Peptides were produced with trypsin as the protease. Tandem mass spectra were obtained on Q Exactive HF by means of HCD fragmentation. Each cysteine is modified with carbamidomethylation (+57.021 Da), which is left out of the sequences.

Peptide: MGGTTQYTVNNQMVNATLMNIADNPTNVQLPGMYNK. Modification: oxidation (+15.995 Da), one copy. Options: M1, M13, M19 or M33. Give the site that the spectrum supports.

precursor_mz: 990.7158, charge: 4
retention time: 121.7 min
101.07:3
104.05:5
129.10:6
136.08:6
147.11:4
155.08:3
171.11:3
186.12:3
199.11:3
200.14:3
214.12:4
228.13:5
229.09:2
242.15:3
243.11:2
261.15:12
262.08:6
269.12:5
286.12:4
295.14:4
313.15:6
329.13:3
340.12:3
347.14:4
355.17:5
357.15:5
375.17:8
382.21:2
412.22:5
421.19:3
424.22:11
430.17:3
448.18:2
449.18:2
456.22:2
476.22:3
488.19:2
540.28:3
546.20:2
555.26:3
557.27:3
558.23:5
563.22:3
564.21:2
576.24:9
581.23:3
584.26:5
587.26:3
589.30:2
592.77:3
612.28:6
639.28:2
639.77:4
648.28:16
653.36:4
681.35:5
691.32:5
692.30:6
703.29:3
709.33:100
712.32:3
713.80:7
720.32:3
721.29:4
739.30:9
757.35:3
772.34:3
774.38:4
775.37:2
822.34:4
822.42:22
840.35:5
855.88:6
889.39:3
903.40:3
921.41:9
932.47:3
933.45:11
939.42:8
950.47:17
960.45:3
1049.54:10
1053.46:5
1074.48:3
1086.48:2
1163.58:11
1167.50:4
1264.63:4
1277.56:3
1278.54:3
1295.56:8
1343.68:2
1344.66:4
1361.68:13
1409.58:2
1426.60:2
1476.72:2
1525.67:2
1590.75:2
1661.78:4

Looking at b13 at 1426.60 and b14 at 1525.67, the match is with M19, not with M13. The ions y6 at 709.33, y7 at 822.42 and y8 at 950.47 fit M19 and not M33. Placement on M19 fits b6 at 576.24, b7 at 739.30 and b9 at 939.42; placement on M1 does not. The site turns out to be M19: MGGTTQYTVNNQMVNATLM(ox)NIADNPTNVQLPGMYNK.

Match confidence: 99%
Annotation: 709.33 y6; 822.42 y7; 950.47 y8; 1361.68 y12; 261.15 y2; 1163.58 y10; 933.45 y8-NH3; 424.22 y3; 1049.54 y9; 576.24 b6; 739.30 b7; 921.41 b9-H2O; 375.17 LM(ox)N internal; 939.42 b9; 1295.56 b12; 692.30 y6-NH3; 129.10 y1-H2O; 136.08 immonium Y; 262.08 M(ox)N internal; 313.15 NPT internal; 612.28 y5; 681.35 y12++; 558.23 b6-H2O; 355.17 y6++; 840.35 b8; 357.15 NNQ internal; 228.13 NI internal; 104.05 immonium M; 412.22 PTNV internal; 1053.46 b10; 1264.63 y11; 147.11 y1; 295.14 NPT-H2O internal; 822.34 b8-H2O; 347.14 b4; 1167.50 b11; 214.12 VN internal; 286.12 PGM internal; 721.29 b7-H2O; 1344.66 y12-NH3; 653.36 PTNVQL internal; 1661.78 y15; 155.08 PG internal; 430.17 b5-H2O; 476.22 TLM(ox)N internal; 171.11 PT-CO internal; 540.28 PTNVQ internal; 242.15 QL internal; 101.07 immonium Q; 1278.54 b12-NH3; 329.13 b4-H2O; 186.12 VN-CO internal; 1277.56 b12-H2O; 200.14 NI-CO internal; 199.11 PT internal; 555.26 y4; 449.18 PGMY internal; 229.09 NN internal; 1409.58 b13-NH3; 243.11 NQ internal; 488.19 NNQM internal; 1590.75 y14; 1426.60 b13; 448.18 b5; 1525.67 b14; 1343.68 y12-H2O; 456.22 VNNQ internal